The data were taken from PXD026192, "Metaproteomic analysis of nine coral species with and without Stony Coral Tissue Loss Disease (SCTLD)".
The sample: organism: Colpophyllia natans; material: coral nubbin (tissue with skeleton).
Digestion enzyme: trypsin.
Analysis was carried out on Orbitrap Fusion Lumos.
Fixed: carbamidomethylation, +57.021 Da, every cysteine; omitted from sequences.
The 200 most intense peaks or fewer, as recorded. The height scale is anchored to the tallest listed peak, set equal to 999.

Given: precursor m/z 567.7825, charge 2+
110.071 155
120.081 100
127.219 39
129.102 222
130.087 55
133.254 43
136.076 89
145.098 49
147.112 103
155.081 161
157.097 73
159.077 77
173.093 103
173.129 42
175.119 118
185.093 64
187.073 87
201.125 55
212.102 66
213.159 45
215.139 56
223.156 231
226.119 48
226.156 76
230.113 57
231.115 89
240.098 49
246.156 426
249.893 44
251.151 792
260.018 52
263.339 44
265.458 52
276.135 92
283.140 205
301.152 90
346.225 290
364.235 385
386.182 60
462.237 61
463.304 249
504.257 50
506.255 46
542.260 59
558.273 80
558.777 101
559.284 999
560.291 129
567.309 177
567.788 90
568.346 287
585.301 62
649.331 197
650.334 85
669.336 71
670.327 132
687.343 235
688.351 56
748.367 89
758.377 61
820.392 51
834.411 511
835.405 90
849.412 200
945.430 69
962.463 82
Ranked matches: {"ATQFQPTDAR": "99%"}
PTMs: none | Calculated mass: 1133.5465 Da | Mass error: +3.4 ppm | Backbone bonds with an ion: 6 of 9 | Order not shown by the fragments: A1-T2, P6-D8
Fragment assignments: 120.081 = immonium F, 145.098 = a2, 155.081 = b2-H2O, 159.077 = int(DA-CO), 173.093 = b2, 175.119 = y1, 187.073 = int(DA), 212.102 = int(TQ-H2O), 226.119 = int(QP), 230.113 = int(TQ), 246.156 = y2, 276.135 = int(QF), 283.140 = b3-H2O, 301.152 = b3, 542.260 = y5-NH3, 558.273 = b5-H2O, 558.777 = precursor-H2O++, 559.284 = y5, 560.291 = y5 iso1, 669.336 = y6-H2O, 687.343 = y6, 688.351 = y6 iso1, 834.411 = y7, 962.463 = y8